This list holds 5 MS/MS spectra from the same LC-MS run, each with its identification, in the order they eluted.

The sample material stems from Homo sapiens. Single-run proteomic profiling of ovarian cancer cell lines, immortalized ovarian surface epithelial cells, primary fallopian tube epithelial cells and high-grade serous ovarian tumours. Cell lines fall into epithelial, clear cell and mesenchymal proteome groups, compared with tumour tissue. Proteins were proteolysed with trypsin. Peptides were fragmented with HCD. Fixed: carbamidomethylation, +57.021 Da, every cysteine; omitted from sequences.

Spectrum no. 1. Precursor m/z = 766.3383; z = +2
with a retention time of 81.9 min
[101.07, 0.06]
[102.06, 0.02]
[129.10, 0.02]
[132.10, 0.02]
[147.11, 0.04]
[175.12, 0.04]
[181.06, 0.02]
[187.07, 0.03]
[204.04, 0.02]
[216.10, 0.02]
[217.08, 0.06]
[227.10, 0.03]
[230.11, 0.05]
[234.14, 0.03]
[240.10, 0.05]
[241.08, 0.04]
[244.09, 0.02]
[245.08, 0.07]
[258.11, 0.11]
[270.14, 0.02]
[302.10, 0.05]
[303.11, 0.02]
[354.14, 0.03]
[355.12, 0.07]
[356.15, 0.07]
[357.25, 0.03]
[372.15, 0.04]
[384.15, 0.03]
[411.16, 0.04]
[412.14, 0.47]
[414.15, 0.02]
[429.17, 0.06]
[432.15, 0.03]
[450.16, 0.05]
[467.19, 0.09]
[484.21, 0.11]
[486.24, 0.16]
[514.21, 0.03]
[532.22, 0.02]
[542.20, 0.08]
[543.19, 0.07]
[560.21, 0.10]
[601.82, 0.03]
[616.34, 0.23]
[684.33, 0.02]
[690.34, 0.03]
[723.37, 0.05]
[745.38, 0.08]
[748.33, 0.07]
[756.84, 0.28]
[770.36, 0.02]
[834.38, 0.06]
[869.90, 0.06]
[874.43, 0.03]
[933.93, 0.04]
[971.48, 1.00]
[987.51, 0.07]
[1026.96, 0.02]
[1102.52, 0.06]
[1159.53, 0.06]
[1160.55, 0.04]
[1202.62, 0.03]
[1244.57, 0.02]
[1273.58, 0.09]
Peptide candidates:
1. QENGMPEEPATTAR via the M+1 peak (prob. 90%)
Backbone bonds with an ion: 8 of 13 | Measured neutral mass: 1530.662 Da (M+1 peak) | Order not shown by the fragments: Q1-E2, P9-A13
Fragment annotation: y1 (175.12), y6 (616.34), y7 (745.38), y8 (874.43), y9 (971.48), y9²⁺ (486.24), y10 (1102.52), y11 (1159.53), y12 (1273.58), b2 (258.11), b3 (372.15), b4 (429.17), b5 (560.21), b2-H2O (240.10), b2-NH3 (241.08), b3-H2O (354.14), b3-NH3 (355.12), b4-H2O (411.16), b4-NH3 (412.14), b5-H2O (542.20), b5-NH3 (543.19), a1 (101.07), a2 (230.11), a5 (532.22), precursor-H2O²⁺ (756.84), EN-CO internal (216.10), PE internal (227.10), EN internal (244.09), PAT internal (270.14), NGM internal (303.11), PEE internal (356.15), ENGM internal (432.15), E immonium (102.06)

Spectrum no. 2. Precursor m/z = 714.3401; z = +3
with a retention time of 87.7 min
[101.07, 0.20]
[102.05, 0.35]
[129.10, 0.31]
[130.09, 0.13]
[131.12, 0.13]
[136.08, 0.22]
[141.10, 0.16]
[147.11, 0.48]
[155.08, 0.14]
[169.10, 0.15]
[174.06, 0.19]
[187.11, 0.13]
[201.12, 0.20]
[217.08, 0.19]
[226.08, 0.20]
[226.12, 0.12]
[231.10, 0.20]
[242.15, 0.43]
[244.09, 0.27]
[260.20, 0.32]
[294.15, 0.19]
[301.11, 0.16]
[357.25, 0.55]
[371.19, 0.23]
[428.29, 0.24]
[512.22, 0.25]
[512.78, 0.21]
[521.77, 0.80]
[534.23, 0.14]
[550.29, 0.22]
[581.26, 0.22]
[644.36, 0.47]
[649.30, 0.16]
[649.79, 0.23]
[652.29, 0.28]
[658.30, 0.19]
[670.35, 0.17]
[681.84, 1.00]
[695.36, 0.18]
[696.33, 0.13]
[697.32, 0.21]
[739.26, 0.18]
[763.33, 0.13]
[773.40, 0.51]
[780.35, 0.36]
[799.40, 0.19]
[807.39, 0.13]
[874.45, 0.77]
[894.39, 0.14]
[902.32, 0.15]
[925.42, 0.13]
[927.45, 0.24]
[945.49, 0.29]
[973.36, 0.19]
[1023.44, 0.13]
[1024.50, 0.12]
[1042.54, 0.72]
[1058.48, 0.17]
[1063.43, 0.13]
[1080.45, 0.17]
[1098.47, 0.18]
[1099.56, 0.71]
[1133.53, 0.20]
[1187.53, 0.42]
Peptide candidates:
1. EPKDEAQNEGPATESEAPLK via the M+1 peak (prob. 90%)
Backbone bonds with an ion: 10 of 19 | Measured neutral mass: 2139.998 Da (M+1 peak) | Order not shown by the fragments: E1-E9, S15-E16
Fragment annotation: y1 (147.11), y2 (260.20), y3 (357.25), y4 (428.29), y6 (644.36), y7 (773.40), y8 (874.45), y9 (945.49), y10 (1042.54), y10²⁺ (521.77), y11 (1099.56), y11²⁺ (550.29), b10 (1098.47), y1-H2O (129.10), y1-NH3 (130.09), b3-H2O²⁺ (169.10), b5-H2O (581.26), b6-H2O (652.29), b7-H2O (780.35), b8-H2O (894.39), b9-H2O (1023.44), b9-H2O²⁺ (512.22), b10-H2O (1080.45), a1 (102.05), GP internal (155.08), ES internal (217.08), NE-H2O internal (226.08), GPA internal (226.12), TE internal (231.10), NE internal (244.09), NEG internal (301.11), Q immonium (101.07)

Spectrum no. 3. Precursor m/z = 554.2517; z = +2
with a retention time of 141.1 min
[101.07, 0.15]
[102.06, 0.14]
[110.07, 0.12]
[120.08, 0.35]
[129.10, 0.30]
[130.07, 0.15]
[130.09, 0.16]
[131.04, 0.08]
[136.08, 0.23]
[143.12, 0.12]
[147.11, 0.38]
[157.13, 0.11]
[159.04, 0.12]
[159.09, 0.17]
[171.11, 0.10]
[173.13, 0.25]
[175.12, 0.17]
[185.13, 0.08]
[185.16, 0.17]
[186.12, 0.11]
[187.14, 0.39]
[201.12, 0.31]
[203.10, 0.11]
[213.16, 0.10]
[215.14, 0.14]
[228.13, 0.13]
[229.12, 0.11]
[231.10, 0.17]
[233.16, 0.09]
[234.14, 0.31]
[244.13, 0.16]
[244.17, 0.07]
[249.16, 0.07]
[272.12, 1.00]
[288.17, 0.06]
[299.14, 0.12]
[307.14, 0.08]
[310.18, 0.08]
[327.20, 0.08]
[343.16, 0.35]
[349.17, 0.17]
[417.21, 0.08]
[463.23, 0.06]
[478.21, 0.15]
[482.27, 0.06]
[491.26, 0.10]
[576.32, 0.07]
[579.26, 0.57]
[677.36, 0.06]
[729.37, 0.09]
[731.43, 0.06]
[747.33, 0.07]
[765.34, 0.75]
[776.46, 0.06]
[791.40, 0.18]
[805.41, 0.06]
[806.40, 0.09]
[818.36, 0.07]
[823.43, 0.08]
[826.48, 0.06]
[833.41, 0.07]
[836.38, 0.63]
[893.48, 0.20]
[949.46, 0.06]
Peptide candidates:
1. [Carbamyl]-DIAWTEDSK (prob. 99%)
Mass error: +0.7 ppm | Backbone bonds with an ion: 8 of 8 | Measured neutral mass: 1106.489 Da | Order not shown by the fragments: none
Fragment annotation: y1 (147.11), y2 (234.14), y3 (349.17), y4 (478.21), y5 (579.26), y6 (765.34), y7 (836.38), y8 (949.46), b1 (159.04), b2 (272.12), b3 (343.16), y1-H2O (129.10), y1-NH3 (130.09), y4-NH3²⁺ (231.10), y6-H2O (747.33), y7-H2O (818.36), a1 (131.04), a2 (244.13), IA-CO internal (157.13), IA internal (185.13), E immonium (102.06), W immonium (159.09)

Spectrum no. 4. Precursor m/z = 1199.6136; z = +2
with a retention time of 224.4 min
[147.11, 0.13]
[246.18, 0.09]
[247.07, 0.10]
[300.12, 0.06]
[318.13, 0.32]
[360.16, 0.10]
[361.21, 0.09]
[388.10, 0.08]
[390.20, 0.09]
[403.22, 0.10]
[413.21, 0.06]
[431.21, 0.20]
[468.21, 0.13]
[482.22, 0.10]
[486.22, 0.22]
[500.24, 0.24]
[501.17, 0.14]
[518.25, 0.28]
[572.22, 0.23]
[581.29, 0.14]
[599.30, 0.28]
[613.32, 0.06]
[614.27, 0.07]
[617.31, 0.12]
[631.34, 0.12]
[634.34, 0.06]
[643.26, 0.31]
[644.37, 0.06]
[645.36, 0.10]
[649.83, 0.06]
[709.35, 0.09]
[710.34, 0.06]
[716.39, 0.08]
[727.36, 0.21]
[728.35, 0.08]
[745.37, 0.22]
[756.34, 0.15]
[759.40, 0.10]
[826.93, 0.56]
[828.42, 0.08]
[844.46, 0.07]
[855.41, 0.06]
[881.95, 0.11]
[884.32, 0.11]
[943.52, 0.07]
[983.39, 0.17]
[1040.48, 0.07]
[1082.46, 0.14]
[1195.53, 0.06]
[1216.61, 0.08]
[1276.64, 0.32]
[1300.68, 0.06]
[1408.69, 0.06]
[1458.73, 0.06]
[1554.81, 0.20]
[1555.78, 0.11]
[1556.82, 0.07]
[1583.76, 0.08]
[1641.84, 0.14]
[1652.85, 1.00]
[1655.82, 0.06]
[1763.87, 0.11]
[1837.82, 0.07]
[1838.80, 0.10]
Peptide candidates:
1. TTDLSVQPPSADLEVQAGQVDVK via the M+1 peak (prob. 90%)
Backbone bonds with an ion: 15 of 22 | Measured neutral mass: 2397.213 Da (M+1 peak) | Order not shown by the fragments: T1-D3, S10-A11, D12-E14, G18-V20
Fragment annotation: y1 (147.11), y2 (246.18), y3 (361.21), y6 (645.36), y7 (716.39), y8 (844.46), y9 (943.52), y12 (1300.68), y14 (1458.73), y15 (1555.78), y16 (1652.85), y16²⁺ (826.93), b3 (318.13), b4 (431.21), b5 (518.25), b6 (617.31), b7 (745.37), y17-NH3 (1763.87), y17-H2O²⁺ (881.95), b3-H2O (300.12), b4-H2O (413.21), b5-H2O (500.24), b6-H2O (599.30), b7-H2O (727.36), a4 (403.22), PPSAD internal (468.21), PPSADL internal (581.29)

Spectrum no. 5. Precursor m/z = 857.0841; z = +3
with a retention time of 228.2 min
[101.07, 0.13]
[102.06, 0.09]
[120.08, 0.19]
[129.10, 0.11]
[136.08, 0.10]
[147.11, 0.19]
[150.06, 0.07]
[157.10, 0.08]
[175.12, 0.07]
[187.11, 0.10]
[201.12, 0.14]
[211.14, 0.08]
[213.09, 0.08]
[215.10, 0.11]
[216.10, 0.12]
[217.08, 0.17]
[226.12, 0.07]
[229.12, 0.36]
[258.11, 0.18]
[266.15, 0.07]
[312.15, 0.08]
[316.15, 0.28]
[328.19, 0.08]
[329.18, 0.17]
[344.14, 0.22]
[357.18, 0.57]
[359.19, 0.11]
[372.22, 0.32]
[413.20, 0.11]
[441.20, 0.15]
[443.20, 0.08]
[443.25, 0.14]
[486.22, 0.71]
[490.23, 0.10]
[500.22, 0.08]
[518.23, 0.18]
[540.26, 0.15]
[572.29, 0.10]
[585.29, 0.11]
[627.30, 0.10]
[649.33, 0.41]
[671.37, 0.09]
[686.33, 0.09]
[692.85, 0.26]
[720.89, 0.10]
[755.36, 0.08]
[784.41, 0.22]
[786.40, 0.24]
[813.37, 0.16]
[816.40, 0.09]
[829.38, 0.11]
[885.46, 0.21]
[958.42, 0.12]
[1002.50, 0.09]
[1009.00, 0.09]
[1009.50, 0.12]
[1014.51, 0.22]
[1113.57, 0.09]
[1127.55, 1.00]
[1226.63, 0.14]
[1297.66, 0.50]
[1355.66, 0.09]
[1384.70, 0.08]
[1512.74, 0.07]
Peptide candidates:
1. TDVMAPDVEVSQPSVEVDVEAPGAK (prob. 99%)
Mass error: +1.5 ppm | Backbone bonds with an ion: 15 of 24 | Measured neutral mass: 2568.230 Da | Order not shown by the fragments: T1-D2, M4-A5, P6-V8, S11-Q12, P13-S14, V19-E20, P22-A24
Fragment annotation: y1 (147.11), y4 (372.22), y5 (443.25), y7 (671.37), y8 (786.40), y9 (885.46), y10 (1014.51), y11 (1113.57), y13 (1297.66), y13²⁺ (649.33), y15 (1512.74), y22²⁺ (1127.55), b2 (217.08), b3 (316.15), b5 (518.23), b8 (829.38), b9 (958.42), y1-H2O (129.10), y2-NH3 (201.12), b5-H2O (500.22), a5 (490.23), VS internal (187.11), PD internal (213.09), DV internal (215.10), SQ internal (216.10), QP internal (226.12), VE internal (229.12), PDV internal (312.15), VEV internal (328.19), DVE internal (344.14), PSVE internal (413.20), PDVE internal (441.20), PDVEV internal (540.26), PDVEVS internal (627.30), Q immonium (101.07), E immonium (102.06)